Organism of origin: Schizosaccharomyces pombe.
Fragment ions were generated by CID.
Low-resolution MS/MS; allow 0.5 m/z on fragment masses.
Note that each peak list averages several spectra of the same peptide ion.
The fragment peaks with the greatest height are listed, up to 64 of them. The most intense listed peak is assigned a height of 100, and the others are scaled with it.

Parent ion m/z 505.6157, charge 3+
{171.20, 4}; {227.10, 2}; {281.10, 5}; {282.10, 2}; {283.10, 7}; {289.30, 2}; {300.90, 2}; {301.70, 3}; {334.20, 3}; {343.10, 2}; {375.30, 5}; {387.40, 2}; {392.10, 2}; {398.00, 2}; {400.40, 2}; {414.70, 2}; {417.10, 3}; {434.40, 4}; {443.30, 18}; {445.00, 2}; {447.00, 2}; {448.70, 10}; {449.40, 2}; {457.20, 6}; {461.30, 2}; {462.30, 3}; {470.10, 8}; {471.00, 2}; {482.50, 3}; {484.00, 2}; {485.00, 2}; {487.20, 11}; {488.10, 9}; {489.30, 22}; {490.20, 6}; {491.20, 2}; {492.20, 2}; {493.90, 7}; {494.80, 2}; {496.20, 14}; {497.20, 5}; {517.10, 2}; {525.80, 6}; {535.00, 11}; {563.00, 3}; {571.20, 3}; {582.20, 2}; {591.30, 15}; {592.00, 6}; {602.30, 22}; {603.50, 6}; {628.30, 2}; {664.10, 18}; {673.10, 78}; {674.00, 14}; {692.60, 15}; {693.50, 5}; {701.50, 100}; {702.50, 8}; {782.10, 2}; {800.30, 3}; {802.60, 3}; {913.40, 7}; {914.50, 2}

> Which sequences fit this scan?
IGYLEHSILNSIR
Conf.: 99%

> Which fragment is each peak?
ion	m/z
y3	375.30
y4	489.30
y5	602.30
y8 2+	470.10
y9 2+	535.00
y10 2+	591.30
y11 2+	673.10
y12 2+	701.50
b2	171.20
b3	334.20
b7	800.30
b8	913.40
b8 2+	457.20
y11-H2O 2+	664.10
y12-H2O 2+	692.60
y4 M+1	490.20
b8 M+1	914.50

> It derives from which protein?
Uncharacterized protein C106.07c (SPBC106.07c, Q9URV4), residues 92 to 104.

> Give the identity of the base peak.
What appears at m/z 701.50 is y12 2+, namely the last 12 residues (GYLEHSILNSIR), charge 2+.